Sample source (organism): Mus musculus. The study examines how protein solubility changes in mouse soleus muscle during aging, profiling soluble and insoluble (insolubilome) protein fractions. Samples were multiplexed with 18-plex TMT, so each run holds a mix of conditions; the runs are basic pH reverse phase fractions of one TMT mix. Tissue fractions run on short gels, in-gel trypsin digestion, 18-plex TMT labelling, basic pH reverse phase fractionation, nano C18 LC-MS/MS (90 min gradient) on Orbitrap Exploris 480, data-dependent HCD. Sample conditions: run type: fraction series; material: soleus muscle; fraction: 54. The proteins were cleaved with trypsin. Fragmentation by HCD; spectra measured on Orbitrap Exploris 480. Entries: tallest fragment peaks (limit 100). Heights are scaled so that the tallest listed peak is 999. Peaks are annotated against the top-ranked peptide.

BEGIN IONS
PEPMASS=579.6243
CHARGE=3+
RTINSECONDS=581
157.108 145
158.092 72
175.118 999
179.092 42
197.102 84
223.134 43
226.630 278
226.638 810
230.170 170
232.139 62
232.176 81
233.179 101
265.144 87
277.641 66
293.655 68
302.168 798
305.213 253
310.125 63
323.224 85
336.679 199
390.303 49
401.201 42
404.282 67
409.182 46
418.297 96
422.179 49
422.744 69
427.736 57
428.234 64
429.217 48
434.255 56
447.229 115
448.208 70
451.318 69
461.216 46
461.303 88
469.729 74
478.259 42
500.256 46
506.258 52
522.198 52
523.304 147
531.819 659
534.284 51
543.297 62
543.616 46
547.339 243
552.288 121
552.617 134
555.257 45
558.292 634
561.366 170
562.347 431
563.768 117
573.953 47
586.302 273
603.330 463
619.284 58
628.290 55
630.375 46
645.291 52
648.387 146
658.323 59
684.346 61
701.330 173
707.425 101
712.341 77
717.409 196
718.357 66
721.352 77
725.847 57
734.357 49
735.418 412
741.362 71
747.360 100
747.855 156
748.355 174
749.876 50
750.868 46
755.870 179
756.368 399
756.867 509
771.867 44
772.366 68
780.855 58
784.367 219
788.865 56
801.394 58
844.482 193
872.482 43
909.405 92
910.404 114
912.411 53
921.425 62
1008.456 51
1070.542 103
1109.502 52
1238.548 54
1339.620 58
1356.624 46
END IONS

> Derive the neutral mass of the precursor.
From (m/z − 1.00728) × 3 we get 1735.851 Da.

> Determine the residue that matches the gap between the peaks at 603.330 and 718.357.
Between the peaks lies a gap of 115.027, matching aspartate (D), for which the residue mass is 115.027.

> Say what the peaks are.
157.108 y1-H2O, 158.092 y1-NH3, 175.118 y1, 223.134 y3 2+, 265.144 y4-NH3 2+, 293.655 y5-NH3 2+, 302.168 y5 2+, 305.213 intact tag, 390.303 a1, 418.297 b1, 427.736 b5-H2O 2+, 428.234 y3-NH3, 429.217 int(GTNR), 547.339 b2, 558.292 p-CH4SO 3+, 573.953 p-NH3 3+, 586.302 y5-NH3, 603.330 y5, 630.375 b3-H2O, 648.387 b3, 701.330 y6-NH3, 707.425 a4, 717.409 b4-H2O, 718.357 y6, 735.418 b4, 801.394 y7-CH4SO, 844.482 a5, 872.482 b5, 1070.542 b7-CH4SO

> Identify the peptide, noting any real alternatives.
[TMTpro]-IETSHM[Oxidation]DGTNRR
Estimated confidence: confident, 99%

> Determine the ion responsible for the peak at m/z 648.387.
m/z 648.387 is labelled b3, which refers to the first 3 residues (IET), charge 1+.

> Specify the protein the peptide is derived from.
Nidogen-1 (Nid1, P10493), residues 1088 to 1099.

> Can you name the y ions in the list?
y1, y3, y5 and y6.